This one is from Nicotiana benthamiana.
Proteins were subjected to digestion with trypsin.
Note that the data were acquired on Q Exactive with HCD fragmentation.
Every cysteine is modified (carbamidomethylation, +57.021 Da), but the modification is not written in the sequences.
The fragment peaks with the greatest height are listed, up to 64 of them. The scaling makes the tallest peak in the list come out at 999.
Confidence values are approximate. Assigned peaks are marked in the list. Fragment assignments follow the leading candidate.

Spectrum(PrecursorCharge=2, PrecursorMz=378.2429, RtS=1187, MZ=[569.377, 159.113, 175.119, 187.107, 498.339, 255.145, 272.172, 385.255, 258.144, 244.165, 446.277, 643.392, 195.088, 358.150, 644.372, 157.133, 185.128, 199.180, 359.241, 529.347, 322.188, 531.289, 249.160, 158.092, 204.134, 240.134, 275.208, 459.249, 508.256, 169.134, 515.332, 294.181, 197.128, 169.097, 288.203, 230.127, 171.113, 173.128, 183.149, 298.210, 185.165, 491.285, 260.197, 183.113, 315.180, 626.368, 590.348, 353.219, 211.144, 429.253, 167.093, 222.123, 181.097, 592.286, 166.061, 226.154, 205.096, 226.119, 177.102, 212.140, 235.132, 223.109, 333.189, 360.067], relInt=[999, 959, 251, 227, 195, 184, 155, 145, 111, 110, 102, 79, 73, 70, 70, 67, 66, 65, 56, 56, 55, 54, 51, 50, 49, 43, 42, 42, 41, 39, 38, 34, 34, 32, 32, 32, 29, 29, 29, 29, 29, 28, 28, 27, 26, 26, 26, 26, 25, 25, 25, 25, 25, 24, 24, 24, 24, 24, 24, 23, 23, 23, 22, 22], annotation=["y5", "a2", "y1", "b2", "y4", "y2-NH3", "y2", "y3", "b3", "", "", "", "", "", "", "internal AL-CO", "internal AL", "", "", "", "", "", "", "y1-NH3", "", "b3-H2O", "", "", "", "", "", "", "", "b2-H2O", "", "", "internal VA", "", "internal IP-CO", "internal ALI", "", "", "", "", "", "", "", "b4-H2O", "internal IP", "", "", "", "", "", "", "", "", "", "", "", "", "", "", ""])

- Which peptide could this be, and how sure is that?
  1) SVALIPR	95%